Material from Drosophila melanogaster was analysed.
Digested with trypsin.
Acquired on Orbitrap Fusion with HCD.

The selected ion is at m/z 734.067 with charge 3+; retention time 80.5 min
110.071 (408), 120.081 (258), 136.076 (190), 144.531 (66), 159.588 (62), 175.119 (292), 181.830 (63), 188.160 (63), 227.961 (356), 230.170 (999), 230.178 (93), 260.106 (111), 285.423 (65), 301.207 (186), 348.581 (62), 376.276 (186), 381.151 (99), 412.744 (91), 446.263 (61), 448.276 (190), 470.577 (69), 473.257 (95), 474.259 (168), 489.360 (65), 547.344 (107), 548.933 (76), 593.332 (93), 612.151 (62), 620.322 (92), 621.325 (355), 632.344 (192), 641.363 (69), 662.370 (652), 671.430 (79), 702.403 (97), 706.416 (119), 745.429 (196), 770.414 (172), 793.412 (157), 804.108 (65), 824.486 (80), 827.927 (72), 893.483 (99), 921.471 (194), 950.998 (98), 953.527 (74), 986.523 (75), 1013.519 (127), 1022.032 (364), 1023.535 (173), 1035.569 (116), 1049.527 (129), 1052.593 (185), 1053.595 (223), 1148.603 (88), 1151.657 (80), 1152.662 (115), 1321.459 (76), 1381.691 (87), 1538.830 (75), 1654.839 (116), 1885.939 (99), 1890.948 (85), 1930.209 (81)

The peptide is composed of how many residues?
It contains 14 residues.

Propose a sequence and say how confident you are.
1. [TMT6plex]-AFVDMQQVVEEYK[TMT6plex]R - 0.99

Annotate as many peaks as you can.
120.08 immonium F
136.08 immonium Y
175.12 y1
230.17 whole tag
301.21 b1
412.74 y4++
448.28 b2
547.34 b3
662.37 b4
793.41 b5
824.49 y4
921.47 b6
953.53 y5
1035.57 y6-NH3
1049.53 b7
1052.59 y6
1053.60 y6 M+1
1148.60 b8
1151.66 y7
1152.66 y7 M+1
1538.83 y10

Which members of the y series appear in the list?
y1, y4, y5, y6, y7 and y10.

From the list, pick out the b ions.
b1, b2, b3, b4, b5, b6, b7 and b8.

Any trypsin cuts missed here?
Uncut after K13; total 1.